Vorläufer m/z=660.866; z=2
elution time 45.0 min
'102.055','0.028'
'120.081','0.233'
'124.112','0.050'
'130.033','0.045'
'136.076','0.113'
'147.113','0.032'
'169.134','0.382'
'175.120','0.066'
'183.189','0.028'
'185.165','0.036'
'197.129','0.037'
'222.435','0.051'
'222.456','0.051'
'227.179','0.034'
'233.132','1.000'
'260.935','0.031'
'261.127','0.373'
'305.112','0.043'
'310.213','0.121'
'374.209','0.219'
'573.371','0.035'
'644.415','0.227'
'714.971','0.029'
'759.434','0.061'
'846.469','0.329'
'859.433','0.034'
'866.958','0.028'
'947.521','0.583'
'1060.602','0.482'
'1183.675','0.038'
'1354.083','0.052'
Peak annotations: 233.132 is a2, 947.521 is y9, 1060.602 is y10, 261.127 is b2, 846.469 is y8, 644.415 is y6, 374.209 is b3, 310.213 is b3-CH4SO, 175.120 is y1, 759.434 is y7, 197.129 is b2-CH4SO, 573.371 is y5
Putative peptide: M(+15.99)ILTSDAATILR (almost certain)
Chemical formula: C56H101N15O19S; Theoretical neutral mass: 1319.7119 Da; Bonds covered: 7 of 11; Species: Sordaria macrospora; Neutral mass: 1319.717 Da; Stretches of unproven order: M1-I2, A8-L11

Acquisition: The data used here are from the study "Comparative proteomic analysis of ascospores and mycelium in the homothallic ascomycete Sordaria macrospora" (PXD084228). In terms of species, the sample is from Sordaria macrospora. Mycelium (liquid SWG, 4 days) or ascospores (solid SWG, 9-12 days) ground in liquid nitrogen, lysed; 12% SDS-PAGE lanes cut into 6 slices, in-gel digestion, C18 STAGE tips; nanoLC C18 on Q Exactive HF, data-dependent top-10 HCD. Conditions of this sample: genotype: wild type; medium: SWG medium. Protease for the digest: trypsin. For these measurements the instrument was Q Exactive HF and fragmentation was done by HCD.